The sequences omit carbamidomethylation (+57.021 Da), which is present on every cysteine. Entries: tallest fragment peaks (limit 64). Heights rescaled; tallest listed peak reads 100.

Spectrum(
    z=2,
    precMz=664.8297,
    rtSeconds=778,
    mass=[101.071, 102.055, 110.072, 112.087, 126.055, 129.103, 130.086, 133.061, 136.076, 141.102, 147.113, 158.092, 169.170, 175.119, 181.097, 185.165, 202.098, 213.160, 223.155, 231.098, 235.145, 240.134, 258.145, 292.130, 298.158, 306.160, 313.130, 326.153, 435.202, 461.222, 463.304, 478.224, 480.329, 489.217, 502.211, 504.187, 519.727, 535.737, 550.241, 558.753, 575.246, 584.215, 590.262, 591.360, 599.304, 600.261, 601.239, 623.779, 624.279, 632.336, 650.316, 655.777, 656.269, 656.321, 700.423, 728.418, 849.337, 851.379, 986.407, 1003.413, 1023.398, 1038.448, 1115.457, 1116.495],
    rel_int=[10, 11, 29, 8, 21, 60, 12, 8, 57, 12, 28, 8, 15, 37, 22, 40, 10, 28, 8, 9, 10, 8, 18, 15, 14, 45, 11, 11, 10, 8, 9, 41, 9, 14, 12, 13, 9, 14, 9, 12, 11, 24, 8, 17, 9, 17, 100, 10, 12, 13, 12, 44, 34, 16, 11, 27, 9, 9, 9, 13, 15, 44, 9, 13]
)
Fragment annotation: 601.239 is y5 | 185.165 is a2 | 110.072 is immonium H | 213.160 is b2 | 728.418 is b6 | 584.215 is y5-17 | 591.360 is b5 | 656.321 is prec-17^2 | 504.187 is y4 | 1116.495 is y9 | 1003.413 is y8 | 502.211 is y8^2 | 558.753 is y9^2 | 700.423 is a6 | 101.071 is immonium Q | 849.337 is y7-17 | 463.304 is b4 | 550.241 is y9-17^2 | 133.061 is y1
Hits:
1. VILHQHPPCNN: 0.99
Molecular formula: C57H89N19O16S
Calculated monoisotopic mass: 1327.6455 Da
Cleavages seen: 7 of 10
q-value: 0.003
From protein: Failed axon connections homolog (LOC116292858, A0A6P8HM51)
Position in protein: 66-76
Peptide ends: one end was not made by the enzyme
Order taken from the database: V1-I2, P8-N10

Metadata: The sample material stems from Actinia fragacea. Recorded for this sample: extract: SDT buffer protein extract, trypsin digest. Digest: trypsin. Acquired on Q Exactive HF with HCD.